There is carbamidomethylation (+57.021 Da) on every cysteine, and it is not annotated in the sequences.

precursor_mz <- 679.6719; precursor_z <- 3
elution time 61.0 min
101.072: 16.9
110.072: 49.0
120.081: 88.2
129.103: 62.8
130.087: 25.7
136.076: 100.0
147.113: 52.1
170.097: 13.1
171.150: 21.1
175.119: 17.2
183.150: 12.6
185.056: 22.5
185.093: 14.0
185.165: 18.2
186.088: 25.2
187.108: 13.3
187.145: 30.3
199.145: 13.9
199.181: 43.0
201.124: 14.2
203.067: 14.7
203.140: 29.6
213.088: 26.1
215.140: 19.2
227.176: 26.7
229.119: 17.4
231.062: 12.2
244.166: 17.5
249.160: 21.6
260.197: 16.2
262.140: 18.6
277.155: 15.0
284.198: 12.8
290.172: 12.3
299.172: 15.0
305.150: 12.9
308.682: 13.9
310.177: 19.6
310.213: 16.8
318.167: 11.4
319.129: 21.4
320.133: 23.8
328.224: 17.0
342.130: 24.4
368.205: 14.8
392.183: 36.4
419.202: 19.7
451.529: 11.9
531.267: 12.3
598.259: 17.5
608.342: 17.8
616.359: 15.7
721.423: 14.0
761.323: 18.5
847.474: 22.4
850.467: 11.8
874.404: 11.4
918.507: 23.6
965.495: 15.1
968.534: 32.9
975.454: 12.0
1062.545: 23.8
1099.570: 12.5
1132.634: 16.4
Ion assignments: 136.076 [Y immonium], 129.103 [y1-H2O], 147.113 [y1], 130.087 [y1-NH3], 342.130 [int. PDE], 1062.545 [y9], 310.177 [y2], 761.323 [b6], 608.342 [y5], 598.259 [b5], 965.495 [y8], 299.172 [int. LAN], 368.205 [int. PNR], 203.067 [a2], 721.423 [y6], 531.267 [int. PNRY], 231.062 [b2], 975.454 [b8], 850.467 [y7], 874.404 [b7]
Proposed peptide: DDPNRYITPDELANLYK
Certainty: 0.99
Could also be: none close
Modifications: none; Mass error: +4.3 ppm; Share of listed intensity explained: 34%; Backbone bonds with an ion: 11 of 16; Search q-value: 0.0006; Neutral mass: 2035.994 Da; Cleavage: one end was not made by the enzyme; Residues the ladder does not order: P3-R5, A13-L15

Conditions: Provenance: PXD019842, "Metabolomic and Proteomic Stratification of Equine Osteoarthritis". Material from Equus caballus was analysed. Sample conditions: material: synovial fluid; extract: ProteoMiner depleted. Digestion enzyme: trypsin. Spectrometer: Q Exactive.